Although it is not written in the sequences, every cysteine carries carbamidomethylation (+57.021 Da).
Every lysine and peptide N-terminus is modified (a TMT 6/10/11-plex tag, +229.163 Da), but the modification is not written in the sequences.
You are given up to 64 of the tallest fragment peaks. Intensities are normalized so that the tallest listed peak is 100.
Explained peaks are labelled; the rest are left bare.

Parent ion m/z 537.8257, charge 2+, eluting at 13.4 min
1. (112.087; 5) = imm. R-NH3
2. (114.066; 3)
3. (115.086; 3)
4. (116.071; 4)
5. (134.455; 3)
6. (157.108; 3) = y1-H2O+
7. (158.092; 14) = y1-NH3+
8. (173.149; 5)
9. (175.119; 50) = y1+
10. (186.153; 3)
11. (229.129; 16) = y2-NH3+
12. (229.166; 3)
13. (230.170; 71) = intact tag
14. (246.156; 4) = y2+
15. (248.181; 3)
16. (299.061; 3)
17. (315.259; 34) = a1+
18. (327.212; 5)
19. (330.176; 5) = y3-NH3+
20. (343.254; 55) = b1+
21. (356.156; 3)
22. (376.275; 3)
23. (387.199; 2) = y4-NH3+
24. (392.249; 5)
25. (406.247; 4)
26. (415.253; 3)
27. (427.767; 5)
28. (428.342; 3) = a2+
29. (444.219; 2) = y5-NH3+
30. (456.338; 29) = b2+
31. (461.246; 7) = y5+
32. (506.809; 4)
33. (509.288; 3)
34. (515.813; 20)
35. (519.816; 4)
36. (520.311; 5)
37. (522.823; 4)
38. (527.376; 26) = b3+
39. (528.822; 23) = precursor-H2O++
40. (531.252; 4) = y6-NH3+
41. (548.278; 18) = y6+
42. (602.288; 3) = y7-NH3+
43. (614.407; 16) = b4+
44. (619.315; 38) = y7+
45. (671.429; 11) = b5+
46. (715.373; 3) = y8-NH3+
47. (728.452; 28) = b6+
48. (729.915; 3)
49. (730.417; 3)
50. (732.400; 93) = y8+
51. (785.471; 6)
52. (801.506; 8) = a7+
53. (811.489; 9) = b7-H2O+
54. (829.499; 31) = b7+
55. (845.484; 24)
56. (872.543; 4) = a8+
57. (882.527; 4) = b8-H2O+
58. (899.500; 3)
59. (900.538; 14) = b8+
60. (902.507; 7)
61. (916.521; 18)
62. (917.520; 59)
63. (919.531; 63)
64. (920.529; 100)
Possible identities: {"ILASGGTAR": 0.99}
Modified residues: only the fixed ones
Elemental formula: C43[13C]4H84N13[15N]O14
Calculated monoisotopic mass: 1073.6396 Da
Precursor error: -2.6 ppm
Intensity explained: 62%
Bond coverage: 8 of 8
Protein match: Putative bifunctional purine biosynthesis protein (CTHT_0057880, G0SCN7)
Position in protein: 31-39
Neutral mass: 1073.637 Da

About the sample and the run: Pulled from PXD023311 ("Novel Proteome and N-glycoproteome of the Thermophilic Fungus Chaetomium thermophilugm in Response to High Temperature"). Sample from Thermochaetoides thermophila. Experimental condition: strain: CGMCC 3.17990; material: mycelium; medium: CCM medium; time: 3 days growth; temperature: 30, 50 and 55 °C mixed in one TMT set; fraction: 10. Protease for the digest: trypsin. Spectra from Q Exactive Plus, fragmentation method HCD.